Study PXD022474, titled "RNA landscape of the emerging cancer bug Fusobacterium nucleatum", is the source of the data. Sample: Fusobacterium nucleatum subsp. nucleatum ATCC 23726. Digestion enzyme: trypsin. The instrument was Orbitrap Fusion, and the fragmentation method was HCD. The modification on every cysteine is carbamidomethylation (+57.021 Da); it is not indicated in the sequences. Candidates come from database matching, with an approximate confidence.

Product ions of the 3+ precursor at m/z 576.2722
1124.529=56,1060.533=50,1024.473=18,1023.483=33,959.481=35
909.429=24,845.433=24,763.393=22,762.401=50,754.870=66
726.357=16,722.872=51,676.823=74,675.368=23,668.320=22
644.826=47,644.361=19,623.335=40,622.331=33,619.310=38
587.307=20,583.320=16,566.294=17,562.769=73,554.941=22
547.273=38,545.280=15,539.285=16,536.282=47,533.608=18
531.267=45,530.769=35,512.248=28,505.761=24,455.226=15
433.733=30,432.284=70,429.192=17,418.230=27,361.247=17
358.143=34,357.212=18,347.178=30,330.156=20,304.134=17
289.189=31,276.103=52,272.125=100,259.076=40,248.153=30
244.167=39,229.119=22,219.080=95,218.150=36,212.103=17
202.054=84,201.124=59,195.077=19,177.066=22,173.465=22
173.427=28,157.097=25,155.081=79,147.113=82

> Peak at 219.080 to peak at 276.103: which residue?
Spacing 57.023 -> glycine (G), residue mass 57.021.

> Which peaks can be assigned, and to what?
y1 +K = 147.11, y2 +A = 218.15, y3 +A = 289.19, y4 +E = 418.23, y5 +E = 547.27, y6 +K = 675.37, y7 +S = 762.40, y8 +M(ox) = 909.43, y8++ = 455.23, y9 +N = 1023.48, y9++ = 512.25, y10 +T = 1124.53, y10++ = 562.77, y11++ +I = 619.31, y12++ +D = 676.82, y13++ +V = 726.36, y14++ +G = 754.87, b2 +AM(ox) = 219.08, b3 +G = 276.10, y2-NH3 = 201.12, y8-CH4SO = 845.43, y9-CH4SO = 959.48, y10-CH4SO = 1060.53, y10-CH4SO++ = 530.77, y11-CH4SO++ = 587.31, y12-CH4SO++ = 644.83, y14-CH4SO++ = 722.87, b2-CH4SO = 155.08, b3-CH4SO = 212.10, b6-CH4SO = 539.29, parent-CH4SO+++ = 554.94, int(GV) = 157.10, int(DI) = 229.12, int(GVD) = 272.13, int(M(ox)GV) = 304.13, y10-CH4SO++ iso1 = 531.27

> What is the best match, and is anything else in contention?
AM(ox)GVDITNM(ox)SKEEAAK
Confidence: near certain, 99%
Could also be: none close

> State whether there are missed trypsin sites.
1 found, after K11.

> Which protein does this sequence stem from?
Lactaldehyde reductase domain protein (dhaT, D5RDY5), residues 70 to 85.

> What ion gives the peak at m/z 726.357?
That peak, m/z 726.357, is y13++: the last 13 residues (VDITNMSKEEAAK), charge 2+.